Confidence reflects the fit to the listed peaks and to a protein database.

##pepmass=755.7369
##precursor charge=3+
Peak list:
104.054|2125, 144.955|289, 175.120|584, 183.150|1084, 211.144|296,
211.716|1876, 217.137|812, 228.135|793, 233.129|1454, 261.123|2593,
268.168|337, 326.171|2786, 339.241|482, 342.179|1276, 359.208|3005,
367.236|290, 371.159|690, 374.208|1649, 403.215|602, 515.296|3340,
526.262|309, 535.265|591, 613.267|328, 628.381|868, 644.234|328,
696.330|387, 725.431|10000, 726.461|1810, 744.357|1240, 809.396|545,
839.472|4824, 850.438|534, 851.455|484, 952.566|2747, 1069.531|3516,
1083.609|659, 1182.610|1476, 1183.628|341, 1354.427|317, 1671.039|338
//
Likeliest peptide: PYLPDGTPIDIMLNPLGVPSR, probability 99%
Mods: none; Precursor error: +0.6 ppm; Share of listed intensity explained: 82%; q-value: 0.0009; Organism: Bacillus subtilis; Termini: one end was not made by the enzyme
Annotated peaks: 104.054 immonium M; 175.120 y1; 183.150 int. LP-CO; 211.144 int. LP; 228.135 int. LN; 233.129 a2; 261.123 b2; 268.168 int. PLG; 326.171 int. LPD; 342.179 y3-NH3; 359.208 y3; 367.236 int. PLGV; 371.159 int. PDGT; 374.208 b3; 515.296 y5; 628.381 y6; 725.431 y7; 744.357 b7; 839.472 y8; 952.566 y9; 1069.531 b10; 1083.609 y10; 1182.610 b11

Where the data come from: The sample under study is from Bacillus subtilis subsp. subtilis str. 168. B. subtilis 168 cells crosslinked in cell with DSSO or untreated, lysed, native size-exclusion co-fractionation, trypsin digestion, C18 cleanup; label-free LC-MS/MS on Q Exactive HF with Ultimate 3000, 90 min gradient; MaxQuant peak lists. The sample: strain: 168. The enzyme used for digestion was trypsin.